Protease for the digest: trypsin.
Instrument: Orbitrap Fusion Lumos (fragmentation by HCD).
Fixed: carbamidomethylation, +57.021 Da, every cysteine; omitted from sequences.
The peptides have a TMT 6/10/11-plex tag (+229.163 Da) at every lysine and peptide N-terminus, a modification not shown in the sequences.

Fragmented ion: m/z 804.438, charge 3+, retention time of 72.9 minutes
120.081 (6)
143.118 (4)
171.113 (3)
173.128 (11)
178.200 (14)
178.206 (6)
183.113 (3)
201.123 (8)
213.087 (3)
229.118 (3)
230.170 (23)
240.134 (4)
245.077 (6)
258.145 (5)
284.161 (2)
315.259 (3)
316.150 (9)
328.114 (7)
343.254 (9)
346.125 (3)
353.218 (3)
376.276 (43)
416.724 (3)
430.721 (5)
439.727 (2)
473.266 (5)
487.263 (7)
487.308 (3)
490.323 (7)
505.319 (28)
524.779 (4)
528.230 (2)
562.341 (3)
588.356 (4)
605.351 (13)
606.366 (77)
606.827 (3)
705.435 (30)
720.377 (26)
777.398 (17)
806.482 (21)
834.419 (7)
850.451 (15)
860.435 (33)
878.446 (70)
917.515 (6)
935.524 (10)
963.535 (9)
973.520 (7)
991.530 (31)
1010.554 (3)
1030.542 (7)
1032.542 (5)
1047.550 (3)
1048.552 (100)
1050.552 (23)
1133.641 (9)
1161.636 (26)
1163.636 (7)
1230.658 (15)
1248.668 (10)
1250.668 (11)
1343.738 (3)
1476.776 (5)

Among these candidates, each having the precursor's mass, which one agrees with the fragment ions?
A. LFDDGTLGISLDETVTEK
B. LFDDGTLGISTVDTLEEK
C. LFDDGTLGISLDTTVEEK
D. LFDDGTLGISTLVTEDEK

Option A. Totals of matched b and y ions: 21 for A, 15 for B, 17 for C and 15 for D.

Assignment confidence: 0.99
Peak annotations: 120.08 = imm F | 143.12 = int. LG-CO | 171.11 = int. LG | 173.13 = int. IS-CO | 183.11 = int. IS-H2O | 201.12 = int. IS | 229.12 = int. LD | 230.17 = intact tag | 240.13 = int. GIS-H2O | 245.08 = int. DE | 258.15 = int. GIS | 315.26 = a1 | 316.15 = int. SLD | 328.11 = int. DET-H2O | 343.25 = b1 | 346.13 = int. DET | 353.22 = y4(2+) | 376.28 = y1 | 487.31 = y2-H2O | 490.32 = b2 | 505.32 = y2 | 588.36 = y3-H2O | 605.35 = b3 | 606.37 = y3 | 705.44 = y4 | 720.38 = b4 | 777.40 = b5 | 806.48 = y5 | 850.45 = a6 | 860.44 = b6-H2O | 878.45 = b6 | 917.52 = y6-H2O | 935.52 = y6 | 963.54 = a7 | 973.52 = b7-H2O | 991.53 = b7 | 1030.54 = b8-H2O | 1032.54 = y7-H2O | 1048.55 = b8 | 1050.55 = y7 | 1133.64 = a9 | 1161.64 = b9 | 1163.64 = y8 | 1230.66 = b10-H2O | 1248.67 = b10 | 1250.67 = y9 | 1343.74 = b11-H2O | 1476.78 = b12